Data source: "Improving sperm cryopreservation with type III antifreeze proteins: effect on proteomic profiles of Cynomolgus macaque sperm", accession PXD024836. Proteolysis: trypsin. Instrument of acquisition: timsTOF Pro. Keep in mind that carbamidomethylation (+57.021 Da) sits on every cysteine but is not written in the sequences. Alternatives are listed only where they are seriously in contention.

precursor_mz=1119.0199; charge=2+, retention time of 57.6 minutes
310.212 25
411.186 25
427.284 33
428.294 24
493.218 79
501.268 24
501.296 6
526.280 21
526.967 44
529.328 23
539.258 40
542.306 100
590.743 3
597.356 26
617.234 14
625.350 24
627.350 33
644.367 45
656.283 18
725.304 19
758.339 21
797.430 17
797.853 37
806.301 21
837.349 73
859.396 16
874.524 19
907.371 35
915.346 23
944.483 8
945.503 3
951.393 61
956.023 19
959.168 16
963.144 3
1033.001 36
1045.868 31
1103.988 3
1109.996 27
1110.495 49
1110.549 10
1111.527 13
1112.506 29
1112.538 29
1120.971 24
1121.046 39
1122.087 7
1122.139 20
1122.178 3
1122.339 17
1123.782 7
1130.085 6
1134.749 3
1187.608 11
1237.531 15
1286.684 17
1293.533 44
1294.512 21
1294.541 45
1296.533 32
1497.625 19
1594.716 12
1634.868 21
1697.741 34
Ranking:
* LTIVDTPGFGDAVNNTECWK, probability 90%
Mods: only the fixed ones; Elemental formula: C98H149N25O33S; Calculated mass: 2236.0470 Da; Precursor error: -9.7 ppm; Explained intensity: 42%; Backbone bonds with an ion: 10 of 19; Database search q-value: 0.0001; Order not fixed by the main ion series: L1-V4, G10-A12, N15-E17, C18-K20
Assignments:
  493.218 y3+ +CWK
  837.349 y6+ +NTE
  951.393 y7+ +N
  1293.533 y11+
  1497.625 y13+ +GF
  1594.716 y14+ +P
  797.853 y14++
  427.284 b4+
  542.306 b5+ +D
  797.430 b8+ +TPG
  944.483 b9+ +F
  1187.608 b12+ +GDA
  1286.684 b13+ +V
  310.212 b3-H2O+
  625.350 b6-H2O+
  1109.996 parent-H2O++
  1110.495 parent-NH3++
  1294.541 y11+ 13C